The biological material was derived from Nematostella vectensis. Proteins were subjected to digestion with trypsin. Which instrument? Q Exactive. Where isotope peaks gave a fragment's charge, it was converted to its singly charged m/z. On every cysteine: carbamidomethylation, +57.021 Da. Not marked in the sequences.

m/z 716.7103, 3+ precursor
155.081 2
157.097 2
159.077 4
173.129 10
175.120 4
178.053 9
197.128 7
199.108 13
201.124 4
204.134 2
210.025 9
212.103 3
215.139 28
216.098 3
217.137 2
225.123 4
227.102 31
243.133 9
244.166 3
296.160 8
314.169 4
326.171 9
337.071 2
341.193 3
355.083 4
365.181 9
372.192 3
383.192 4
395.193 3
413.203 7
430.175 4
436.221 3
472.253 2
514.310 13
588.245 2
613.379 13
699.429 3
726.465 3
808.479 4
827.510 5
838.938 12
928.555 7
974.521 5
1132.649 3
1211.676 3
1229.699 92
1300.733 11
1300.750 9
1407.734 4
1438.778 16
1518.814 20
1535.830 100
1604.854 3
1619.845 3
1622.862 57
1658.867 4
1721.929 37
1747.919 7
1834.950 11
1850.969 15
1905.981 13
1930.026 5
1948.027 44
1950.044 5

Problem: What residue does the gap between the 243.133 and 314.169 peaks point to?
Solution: The difference is 71.036, which corresponds to alanine (A), residue mass 71.037.

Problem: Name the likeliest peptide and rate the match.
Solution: EIASAGTSMAPGFTTIVGGRPK
Confidence in the match: 99%

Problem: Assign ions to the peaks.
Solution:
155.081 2 n/a
157.097 2 n/a
159.077 4 n/a
173.129 10 n/a
175.120 4 n/a
178.053 9 n/a
197.128 7 n/a
199.108 13 n/a
201.124 4 n/a
204.134 2 n/a
210.025 9 n/a
212.103 3 n/a
215.139 28 a2
216.098 3 int SAG
217.137 2 n/a
225.123 4 b2-H2O
227.102 31 n/a
243.133 9 b2
244.166 3 y2
296.160 8 b3-H2O
314.169 4 b3
326.171 9 n/a
337.071 2 n/a
341.193 3 n/a
355.083 4 n/a
365.181 9 n/a
372.192 3 n/a
383.192 4 b4-H2O
395.193 3 n/a
413.203 7 n/a
430.175 4 n/a
436.221 3 n/a
472.253 2 n/a
514.310 13 y5
588.245 2 n/a
613.379 13 y6
699.429 3 n/a
726.465 3 y7
808.479 4 n/a
827.510 5 y8
838.938 12 y17++
928.555 7 y9
974.521 5 n/a
1132.649 3 y11
1211.676 3 y12-H2O
1229.699 92 y12
1300.733 11 y13
1300.750 9 n/a
1407.734 4 n/a
1438.778 16 n/a
1518.814 20 y15
1535.830 100 n/a
1604.854 3 n/a
1619.845 3 y16
1622.862 57 n/a
1658.867 4 y17-H2O
1721.929 37 n/a
1747.919 7 y18
1834.950 11 y19
1850.969 15 n/a
1905.981 13 y20
1930.026 5 n/a
1948.027 44 n/a
1950.044 5 n/a

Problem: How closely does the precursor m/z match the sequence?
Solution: With a calculated m/z of 716.7088, the error comes to +2.1 ppm.

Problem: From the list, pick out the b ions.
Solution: b2 and b3.